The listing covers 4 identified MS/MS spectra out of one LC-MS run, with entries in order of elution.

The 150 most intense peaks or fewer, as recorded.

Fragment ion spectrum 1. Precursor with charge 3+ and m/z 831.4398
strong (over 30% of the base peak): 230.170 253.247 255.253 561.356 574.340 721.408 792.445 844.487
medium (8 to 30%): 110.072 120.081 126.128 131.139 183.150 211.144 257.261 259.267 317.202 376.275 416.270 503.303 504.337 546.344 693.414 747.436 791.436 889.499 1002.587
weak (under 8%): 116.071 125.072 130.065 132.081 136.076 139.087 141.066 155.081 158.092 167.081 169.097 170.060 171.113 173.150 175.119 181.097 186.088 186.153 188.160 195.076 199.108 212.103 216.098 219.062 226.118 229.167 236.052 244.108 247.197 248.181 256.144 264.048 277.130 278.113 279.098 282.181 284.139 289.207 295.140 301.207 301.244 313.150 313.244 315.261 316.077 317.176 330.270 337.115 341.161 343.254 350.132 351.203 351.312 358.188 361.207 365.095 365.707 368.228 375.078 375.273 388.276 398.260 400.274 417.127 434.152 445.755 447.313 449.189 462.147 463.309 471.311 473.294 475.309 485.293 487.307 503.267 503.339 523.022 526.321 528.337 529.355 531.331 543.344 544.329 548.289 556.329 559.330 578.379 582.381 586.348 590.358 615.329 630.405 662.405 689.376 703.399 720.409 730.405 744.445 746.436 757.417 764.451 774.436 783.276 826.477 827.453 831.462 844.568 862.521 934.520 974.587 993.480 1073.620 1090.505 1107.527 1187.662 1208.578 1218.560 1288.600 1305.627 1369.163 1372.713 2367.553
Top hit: [+229.1629]-SVSAFAPIANPTNC[+45.9877]PWGQK[+229.1629]
Probability: 90%
Assignments:
376.275 y1
504.337 y2
561.356 y3
747.436 y4
844.487 y5
993.480 y6
1107.527 y7
1208.578 y8
1305.627 y9
317.202 b1
416.270 b2
503.303 b3
574.340 b4
721.408 b5
792.445 b6
889.499 b7
1002.587 b8
1073.620 b9
1187.662 b10
487.307 y2-NH3
543.344 y3-H2O
544.329 y3-NH3
730.405 y4-NH3
365.707 y4-NH3++
1090.505 y7-NH3
1288.600 y9-NH3
398.260 b2-H2O
485.293 b3-H2O
556.329 b4-H2O
703.399 b5-H2O
774.436 b6-H2O
289.207 a1
388.276 a2
475.309 a3
546.344 a4
693.414 a5
764.451 a6
974.587 a8
158.092 internal AN-CO
169.097 internal AP
171.113 internal PT-CO
181.097 internal PT-H2O
183.150 internal PI-CO
186.088 internal AN
199.108 internal PT
211.144 internal PI
212.103 internal NP
216.098 internal TN
236.052 internal NC[+45.9877]-CO
244.108 internal WG
256.144 internal PW-CO
264.048 internal NC[+45.9877]
282.181 internal API
284.139 internal PW
295.140 internal NPT-H2O
313.150 internal NPT
341.161 internal PWG
365.095 internal TNC[+45.9877]
462.147 internal PTNC[+45.9877]
120.081 immonium F
230.170 intact tag
126.128 reporter ion
131.139 reporter ion

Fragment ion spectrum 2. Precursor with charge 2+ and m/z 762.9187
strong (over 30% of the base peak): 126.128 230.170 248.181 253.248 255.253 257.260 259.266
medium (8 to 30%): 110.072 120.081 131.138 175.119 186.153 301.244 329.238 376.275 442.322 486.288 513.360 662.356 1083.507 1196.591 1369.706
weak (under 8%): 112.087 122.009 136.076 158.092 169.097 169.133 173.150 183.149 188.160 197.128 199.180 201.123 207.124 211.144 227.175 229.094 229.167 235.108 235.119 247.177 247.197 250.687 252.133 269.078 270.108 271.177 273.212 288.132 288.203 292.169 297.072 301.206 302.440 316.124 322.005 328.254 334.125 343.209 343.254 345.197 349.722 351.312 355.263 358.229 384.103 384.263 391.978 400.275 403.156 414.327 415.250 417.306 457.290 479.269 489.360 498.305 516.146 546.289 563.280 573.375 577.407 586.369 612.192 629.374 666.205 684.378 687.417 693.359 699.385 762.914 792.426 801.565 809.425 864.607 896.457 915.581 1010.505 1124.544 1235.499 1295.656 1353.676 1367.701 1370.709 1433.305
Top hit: [+229.1629]-VLAC[+45.9877]FSNNLLR
Probability: 90%
Assignments:
175.119 y1
288.203 y2
629.374 y5
1083.507 y9
1196.591 y10
329.238 b1
442.322 b2
513.360 b3
662.356 b4
809.425 b5
896.457 b6
1010.505 b7
1124.544 b8
158.092 y1-NH3
271.177 y2-NH3
384.263 y3-NH3
498.305 y4-NH3
699.385 y6-NH3
301.244 a1
414.327 a2
762.914 p++
316.124 internal SNN
334.125 internal LAC[+45.9877]
384.103 internal C[+45.9877]FS
112.087 immonium R-NH3
120.081 immonium F
230.170 intact tag
126.128 reporter ion
131.138 reporter ion

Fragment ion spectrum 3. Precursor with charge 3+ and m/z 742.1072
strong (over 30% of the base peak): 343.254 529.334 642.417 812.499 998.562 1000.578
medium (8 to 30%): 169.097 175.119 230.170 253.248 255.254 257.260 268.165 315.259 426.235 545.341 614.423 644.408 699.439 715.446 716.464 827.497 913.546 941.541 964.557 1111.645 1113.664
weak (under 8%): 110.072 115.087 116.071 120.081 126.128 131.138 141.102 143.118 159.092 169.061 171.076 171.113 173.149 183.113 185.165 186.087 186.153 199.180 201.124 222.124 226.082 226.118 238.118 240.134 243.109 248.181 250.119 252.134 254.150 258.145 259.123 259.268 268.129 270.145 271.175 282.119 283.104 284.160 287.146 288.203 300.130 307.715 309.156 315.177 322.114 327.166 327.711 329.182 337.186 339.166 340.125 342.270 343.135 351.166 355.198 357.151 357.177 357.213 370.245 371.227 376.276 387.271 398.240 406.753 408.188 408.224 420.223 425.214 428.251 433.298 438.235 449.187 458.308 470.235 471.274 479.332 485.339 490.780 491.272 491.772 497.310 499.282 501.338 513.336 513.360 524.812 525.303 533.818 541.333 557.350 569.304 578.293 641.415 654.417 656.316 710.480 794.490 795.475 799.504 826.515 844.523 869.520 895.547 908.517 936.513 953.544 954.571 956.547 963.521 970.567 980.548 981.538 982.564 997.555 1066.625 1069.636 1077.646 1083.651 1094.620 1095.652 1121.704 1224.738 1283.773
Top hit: [+229.1629]-IWIGQNGLLSTPAVSAVIR
Probability: 99%
Explained intensity: 74%
Assignments:
175.119 y1
288.203 y2
387.271 y3
458.308 y4
545.341 y5
644.408 y6
715.446 y7
812.499 y8
406.753 y8++
913.546 y9
1000.578 y10
1113.664 y11
1283.773 y13
343.254 b1
529.334 b2
642.417 b3
699.439 b4
827.497 b5
941.541 b6
998.562 b7
1111.645 b8
1224.738 b9
271.175 y2-NH3
370.245 y3-NH3
794.490 y8-H2O
795.475 y8-NH3
398.240 y8-NH3++
982.564 y10-H2O
1095.652 y11-H2O
980.548 b7-H2O
981.538 b7-NH3
1094.620 b8-NH3
315.259 a1
501.338 a2
614.423 a3
799.504 a5
970.567 a7
1083.651 a8
141.102 internal PA-CO
143.118 internal IG-CO
169.097 internal PA
171.113 internal IG
183.113 internal LS-H2O
186.087 internal GQ
201.124 internal LS
240.134 internal AVS-H2O
243.109 internal QN
252.134 internal TPA-H2O
258.145 internal AVS
268.165 internal PAV
270.145 internal TPA
300.130 internal GQN
329.182 internal AVSA
355.198 internal PAVS
357.151 internal GQNG
357.177 internal STPA
357.213 internal VSAV
371.227 internal GLLS
426.235 internal PAVSA
525.303 internal PAVSAV
159.092 immonium W
230.170 intact tag
126.128 reporter ion
131.138 reporter ion

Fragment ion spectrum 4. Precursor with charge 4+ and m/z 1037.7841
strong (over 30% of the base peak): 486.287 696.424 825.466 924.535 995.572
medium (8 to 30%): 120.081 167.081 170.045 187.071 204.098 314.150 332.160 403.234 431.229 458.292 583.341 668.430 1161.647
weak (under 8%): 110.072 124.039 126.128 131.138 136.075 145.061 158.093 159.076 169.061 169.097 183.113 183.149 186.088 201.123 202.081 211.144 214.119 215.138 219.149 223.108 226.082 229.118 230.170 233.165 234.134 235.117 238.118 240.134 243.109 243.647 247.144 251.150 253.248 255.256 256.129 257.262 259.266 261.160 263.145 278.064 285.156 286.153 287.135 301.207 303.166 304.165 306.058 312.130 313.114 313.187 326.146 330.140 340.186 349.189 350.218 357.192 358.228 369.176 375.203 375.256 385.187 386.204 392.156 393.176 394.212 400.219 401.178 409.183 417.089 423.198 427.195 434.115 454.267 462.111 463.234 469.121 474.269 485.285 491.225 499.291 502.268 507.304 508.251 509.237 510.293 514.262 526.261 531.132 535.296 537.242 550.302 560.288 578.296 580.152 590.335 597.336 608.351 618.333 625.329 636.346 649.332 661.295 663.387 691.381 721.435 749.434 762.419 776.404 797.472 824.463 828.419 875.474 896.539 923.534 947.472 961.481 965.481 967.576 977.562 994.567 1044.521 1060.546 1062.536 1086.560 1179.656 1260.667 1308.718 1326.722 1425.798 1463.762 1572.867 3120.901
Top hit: [+229.1629]-AGQPIEVAPSFVFLASNQC[+45.9877]SSYITGQVLHPNGGTVVNA
Probability: 90%
Assignments:
204.098 y2
303.166 y3
828.419 y9
965.481 y10
1463.762 y15
301.207 b1
358.228 b2
486.287 b3
583.341 b4
696.424 b5
825.466 b6
924.535 b7
995.572 b8
1179.656 b10
1326.722 b11
1425.798 b12
1572.867 b13
186.088 y2-H2O
187.071 y2-NH3
285.156 y3-H2O
947.472 y10-H2O
1060.546 y11-H2O
977.562 b8-H2O
1161.647 b10-H2O
1308.718 b11-H2O
458.292 a3
668.430 a5
797.472 a6
896.539 a7
967.576 a8
159.076 internal AS
169.097 internal AP
183.113 internal TV-H2O
183.149 internal PI-CO
201.123 internal TV
202.081 internal SN
211.144 internal PI
214.119 internal VN
215.138 internal IT
219.149 internal FV-CO
229.118 internal EV
233.165 internal FL-CO
235.117 internal HP
238.118 internal APS-H2O
243.109 internal NQ
247.144 internal FV
251.150 internal LH
256.129 internal APS
261.160 internal FL
278.064 internal QC[+45.9877]
287.135 internal TGQ
312.130 internal SNQ-H2O
313.187 internal VVN
314.150 internal PSF-H2O
326.146 internal PNGG
330.140 internal SNQ
332.160 internal PSF
340.186 internal PIE
350.218 internal VLH
386.204 internal LASN
394.212 internal FVF
400.219 internal ITGQ
401.178 internal ASNQ
427.195 internal PNGGT
431.229 internal PSFV
510.293 internal PIEVA
526.261 internal PNGGTV
578.296 internal PSFVF
691.381 internal PSFVFL
110.072 immonium H
120.081 immonium F
136.075 immonium Y
230.170 intact tag
126.128 reporter ion
131.138 reporter ion

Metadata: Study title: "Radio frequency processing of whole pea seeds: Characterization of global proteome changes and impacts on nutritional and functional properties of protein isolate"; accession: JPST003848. The sample derives from Lathyrus oleraceus subsp. oleraceus. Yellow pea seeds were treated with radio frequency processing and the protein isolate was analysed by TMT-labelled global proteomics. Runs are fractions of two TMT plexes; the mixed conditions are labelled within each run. Sample details: material: seed protein isolate. Enzymatic digestion was performed using trypsin. The instrument was Q Exactive.